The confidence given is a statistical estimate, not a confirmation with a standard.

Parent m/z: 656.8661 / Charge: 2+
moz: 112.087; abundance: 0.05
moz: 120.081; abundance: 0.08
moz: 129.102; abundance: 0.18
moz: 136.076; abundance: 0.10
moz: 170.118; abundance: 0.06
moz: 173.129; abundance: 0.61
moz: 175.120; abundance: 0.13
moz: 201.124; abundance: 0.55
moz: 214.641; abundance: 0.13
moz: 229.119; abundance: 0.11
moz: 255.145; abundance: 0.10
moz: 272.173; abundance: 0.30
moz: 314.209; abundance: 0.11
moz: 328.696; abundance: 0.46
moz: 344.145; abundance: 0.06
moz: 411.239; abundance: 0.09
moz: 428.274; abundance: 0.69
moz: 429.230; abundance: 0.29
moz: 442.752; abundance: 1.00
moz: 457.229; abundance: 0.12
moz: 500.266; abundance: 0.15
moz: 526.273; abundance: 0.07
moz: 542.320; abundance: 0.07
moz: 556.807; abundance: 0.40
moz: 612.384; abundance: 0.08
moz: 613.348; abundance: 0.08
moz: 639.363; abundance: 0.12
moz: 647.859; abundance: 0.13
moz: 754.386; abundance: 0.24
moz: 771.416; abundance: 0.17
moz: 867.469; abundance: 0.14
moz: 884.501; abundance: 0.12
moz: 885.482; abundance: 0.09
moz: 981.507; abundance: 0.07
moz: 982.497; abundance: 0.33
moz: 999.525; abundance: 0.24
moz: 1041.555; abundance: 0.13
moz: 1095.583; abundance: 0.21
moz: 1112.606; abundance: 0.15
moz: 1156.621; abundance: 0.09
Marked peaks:
175.120	y1
272.173	y2
428.274	y3
328.696	y5^2
771.416	y6
884.501	y7
442.752	y7^2
999.525	y8
500.266	y8^2
1112.606	y9
556.807	y9^2
613.348	y10^2
201.124	b2
314.209	b3
542.320	b5
1041.555	b9
255.145	y2-NH3
526.273	y4-NH3
639.363	y5-NH3
754.386	y6-NH3
867.469	y7-NH3
981.507	y8-H2O
982.497	y8-NH3
1095.583	y9-NH3
173.129	a2
647.859	precursor-H2O^2
229.119	internal ID
344.145	internal DID
457.229	internal IDID
112.087	imm. R-NH3
Candidate peptides:
  SIIDIDLDRPR [0.99]
PTMs: none | Calculated mass: 1311.7147 Da | Error: +2.3 ppm | Cleavages seen: 9 of 10 | Source protein: Molybdate/tungstate import ATP-binding protein WtpC (MMP1198, Q6LXZ5) | Species: Methanococcus maripaludis | Precursor neutral mass: 1311.718 Da

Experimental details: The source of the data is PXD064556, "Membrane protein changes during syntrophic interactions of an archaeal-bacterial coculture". The study's record names Nitratidesulfovibrio vulgaris str. Hildenborough and Methanococcus maripaludis S2. Sample details: treatment: monoculture; material: whole cells; medium: CCMA medium, anaerobic, 37 °C; time: stationary phase. Proteins were subjected to digestion with trypsin. Acquisition: HCD on Orbitrap Exploris 480.